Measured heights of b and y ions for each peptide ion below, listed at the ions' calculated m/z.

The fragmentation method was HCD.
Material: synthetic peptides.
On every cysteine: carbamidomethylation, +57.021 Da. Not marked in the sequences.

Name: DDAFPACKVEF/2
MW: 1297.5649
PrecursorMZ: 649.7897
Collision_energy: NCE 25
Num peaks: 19
166.086 17 y1
231.061 16 b2
295.129 4 y2
302.098 99 b3
425.710 30 y7^2+
449.167 20 b4
499.244 14 y8^2+
502.729 1 b9^2+
522.292 3 y4
546.219 1 b5
567.250 2 b10^2+
682.323 4 y5
753.360 4 y6
777.287 1 b7
850.413 100 y7
905.382 2 b8
997.481 6 y8
1004.451 10 b9
1133.493 9 b10

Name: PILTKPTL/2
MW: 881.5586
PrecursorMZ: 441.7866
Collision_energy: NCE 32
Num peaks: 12
132.102 28 y1
211.144 56 b2
324.228 9 b3
325.715 3 b6^2+
330.202 100 y3
376.239 3 b7^2+
425.276 5 b4
458.297 34 y4
553.371 4 b5
559.345 23 y5
672.429 58 y6
785.513 18 y7

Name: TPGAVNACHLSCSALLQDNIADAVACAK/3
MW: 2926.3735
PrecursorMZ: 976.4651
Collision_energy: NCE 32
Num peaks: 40
147.113 13 y1
199.108 20 b2
218.150 24 y2
256.129 23 b3
327.166 35 b4
378.181 54 y3
426.235 14 b5
449.218 98 y4
454.706 14 b9^2+
511.248 12 b10^2+
540.278 6 b6
548.286 30 y5
554.764 9 b11^2+
574.274 4 y11^2+
611.315 7 b7
619.323 48 y6
634.779 10 b12^2+
678.295 19 b13^2+
713.814 41 b14^2+
734.350 44 y7
770.356 27 b15^2+
771.345 35 b8
805.387 100 y8
826.898 8 b16^2+
890.927 5 b17^2+
908.404 13 b9
910.438 5 y17^2+
918.471 21 y9
1005.462 5 b19^2+
1021.488 17 b10
1032.514 30 y10
1108.520 6 b11
1147.541 40 y11
1275.600 32 y12
1355.623 7 b26^2+
1388.684 17 y13
1426.620 9 b14
1501.768 5 y14
1539.704 8 b15
1652.788 5 b16

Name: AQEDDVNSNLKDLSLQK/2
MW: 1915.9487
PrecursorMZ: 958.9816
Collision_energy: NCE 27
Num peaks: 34
147.113 27 y1
200.103 100 b2
275.171 58 y2
329.146 31 b3
388.255 35 y3
444.173 16 b4
475.287 58 y4
559.199 49 b5
588.372 67 y5
658.268 31 b6
679.886 25 y12^2+
703.398 63 y6
737.399 44 y13^2+
765.358 5 b14^2+
772.311 13 b7
794.912 34 y14^2+
831.493 39 y7
859.434 69 y15^2+
885.929 16 b16^2+
923.463 12 y16^2+
944.578 22 y8
973.386 7 b9
1058.620 25 y9
1086.470 21 b10
1145.652 50 y10
1214.565 7 b11
1259.695 84 y11
1329.592 33 b12
1358.764 24 y12
1442.676 24 b13
1473.791 21 y13
1529.708 14 b14
1588.818 18 y14
1642.792 15 b15

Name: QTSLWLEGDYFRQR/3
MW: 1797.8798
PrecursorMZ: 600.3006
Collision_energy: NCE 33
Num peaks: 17
175.119 9 y1
230.114 9 b2
303.178 4 y2
303.677 1 y4^2+
317.146 2 b3
385.209 56 y5^2+
442.722 2 y6^2+
471.233 35 y7^2+
535.754 36 y8^2+
592.296 100 y9^2+
685.336 100 y10^2+
741.878 17 y11^2+
769.410 5 y5
785.394 55 y12^2+
835.918 13 y13^2+
941.459 2 y7
1070.501 2 y8

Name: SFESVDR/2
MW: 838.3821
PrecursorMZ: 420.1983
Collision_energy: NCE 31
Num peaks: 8
175.119 33 y1
235.108 23 b2
290.146 7 y2
364.150 2 b3
389.214 9 y3
476.246 58 y4
605.289 100 y5
752.357 4 y6

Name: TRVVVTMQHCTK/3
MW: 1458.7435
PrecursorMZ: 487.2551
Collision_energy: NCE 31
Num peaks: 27
147.113 31 y1
228.650 6 b4^2+
248.160 9 y2
258.156 7 b2
273.129 28 y4^2+
278.184 5 b5^2+
328.708 18 b6^2+
337.158 5 y5^2+
357.224 19 b3
394.228 3 b7^2+
402.678 19 y6^2+
408.191 50 y3
453.202 18 y7^2+
456.293 100 b4
502.736 4 y8^2+
526.787 10 b9^2+
545.250 82 y4
555.361 95 b5
601.805 3 y10^2+
606.802 11 b10^2+
656.409 87 b6
673.309 44 y5
787.449 36 b7
804.349 36 y6
905.397 29 y7
915.508 26 b8
1004.465 2 y8

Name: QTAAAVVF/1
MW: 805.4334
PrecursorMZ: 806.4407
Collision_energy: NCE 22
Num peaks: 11
230.114 3 b2
265.155 1 y2
301.151 3 b3
364.223 1 y3
372.188 12 b4
435.260 1 y4
443.225 32 b5
506.297 3 y5
542.293 100 b6
577.334 3 y6
641.362 78 b7

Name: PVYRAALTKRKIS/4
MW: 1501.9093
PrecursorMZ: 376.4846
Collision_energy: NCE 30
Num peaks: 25
106.050 16 y1
197.128 5 b2
219.134 2 y2
258.650 2 b4^2+
316.216 2 y5^2+
329.687 4 b6^2+
347.229 1 y3
366.740 5 y6^2+
381.916 1 y10^3+
423.282 4 y7^2+
428.935 10 b11^3+
436.270 49 y11^3+
458.801 1 y8^2+
466.630 4 b12^3+
469.293 100 y12^3+
494.319 2 y9^2+
503.330 6 y4
572.370 3 y10^2+
631.425 9 y5
642.899 4 b11^2+
653.901 11 y11^2+
658.367 4 b6
732.473 11 y6
771.451 1 b7
845.557 2 y7

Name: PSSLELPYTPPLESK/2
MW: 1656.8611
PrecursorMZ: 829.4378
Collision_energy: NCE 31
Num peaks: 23
147.113 6 y1
185.092 10 b2
234.145 7 y2
272.124 19 b3
363.187 3 y3
385.208 10 b4
386.216 2 y7^2+
476.271 1 y4
514.251 37 b5
516.274 2 y9^2+
573.324 9 y5
627.335 22 b6
670.377 100 y6
724.388 2 b7
771.425 17 y7
887.451 2 b8
934.488 4 y8
988.499 4 b9
1031.541 80 y9
1144.625 16 y10
1273.667 5 y11
1473.784 3 y13
1560.816 2 y14

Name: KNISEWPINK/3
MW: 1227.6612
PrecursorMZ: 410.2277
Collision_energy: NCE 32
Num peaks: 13
147.113 40 y1
236.150 44 y4^2+
243.145 19 b2
261.156 91 y2
356.229 18 b3
374.240 29 y3
443.261 8 b4
471.293 100 y4
484.764 2 b8^2+
541.785 2 b9^2+
572.304 40 b5
657.372 5 y5
758.383 4 b6

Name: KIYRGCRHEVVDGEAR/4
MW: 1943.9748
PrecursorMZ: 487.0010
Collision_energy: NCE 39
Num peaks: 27
175.119 46 y1
216.614 1 y4^2+
242.186 1 b2
246.156 94 y2
375.199 9 y3
389.705 4 b6^2+
400.873 6 b9^3+
432.220 82 y4
433.896 2 b10^3+
467.756 4 b7^2+
505.261 7 b12^3+
506.246 5 y9^2+
514.251 8 y13^3+
536.285 8 b8^2+
547.247 92 y5
568.606 40 y14^3+
600.806 49 b9^2+
606.301 100 y15^3+
646.315 31 y6
650.341 12 b10^2+
692.823 6 y12^2+
699.875 4 b11^2+
745.384 11 y7
757.388 3 b12^2+
785.899 3 b13^2+
874.427 4 y8
1011.485 3 y9